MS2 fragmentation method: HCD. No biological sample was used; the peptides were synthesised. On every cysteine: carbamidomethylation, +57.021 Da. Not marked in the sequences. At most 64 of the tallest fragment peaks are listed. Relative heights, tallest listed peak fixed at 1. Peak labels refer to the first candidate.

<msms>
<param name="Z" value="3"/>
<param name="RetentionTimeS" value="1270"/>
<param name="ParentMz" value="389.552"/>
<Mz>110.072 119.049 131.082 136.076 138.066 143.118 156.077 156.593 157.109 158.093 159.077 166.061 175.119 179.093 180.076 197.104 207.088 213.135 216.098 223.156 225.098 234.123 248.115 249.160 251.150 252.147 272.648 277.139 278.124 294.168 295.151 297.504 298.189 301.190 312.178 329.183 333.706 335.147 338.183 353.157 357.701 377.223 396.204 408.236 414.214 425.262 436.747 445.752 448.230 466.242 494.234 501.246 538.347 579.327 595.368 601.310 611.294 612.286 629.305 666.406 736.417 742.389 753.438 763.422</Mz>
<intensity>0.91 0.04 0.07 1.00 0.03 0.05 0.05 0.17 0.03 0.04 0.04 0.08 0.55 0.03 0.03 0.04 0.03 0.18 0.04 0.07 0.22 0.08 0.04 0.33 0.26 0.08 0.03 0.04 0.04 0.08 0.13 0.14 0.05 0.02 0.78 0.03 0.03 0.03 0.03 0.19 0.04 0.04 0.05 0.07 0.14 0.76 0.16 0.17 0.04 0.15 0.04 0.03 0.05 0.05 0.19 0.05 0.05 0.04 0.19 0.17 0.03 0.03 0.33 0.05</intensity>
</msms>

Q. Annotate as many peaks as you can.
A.
175.119  y1 +R
312.178  y2 +H
156.593  y2^2+
425.262  y3 +L
213.135  y3^2+
538.347  y4 +I
595.368  y5 +G
298.189  y5^2+
666.406  y6 +A
333.706  y6^2+
753.438  y7 +S
377.223  y7^2+
445.752  y8^2+ +H
297.504  y8^3+
414.214  b3 +YLH
501.246  b4 +S
629.305  b6 +AG
742.389  b7 +I
157.109  y1-H2O
158.093  y1-NH3
294.168  y2-H2O
295.151  y2-NH3
408.236  y3-NH3
736.417  y7-NH3
436.747  y8-H2O^2+
396.204  b3-H2O
611.294  b6-H2O
249.160  a2
601.310  a6
131.082  int(SA-CO)
159.077  int(SA)
197.104  int(HS-CO)
207.088  int(HS-H2O)
216.098  int(SAG)
223.156  int(LH-CO)
225.098  int(HS)
251.150  int(LH)
329.183  int(SAGI)
338.183  int(LHS)
353.157  int(HSAG)
110.072  Imm-H
136.076  Imm-Y

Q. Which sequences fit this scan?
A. YLHSAGILHR 99%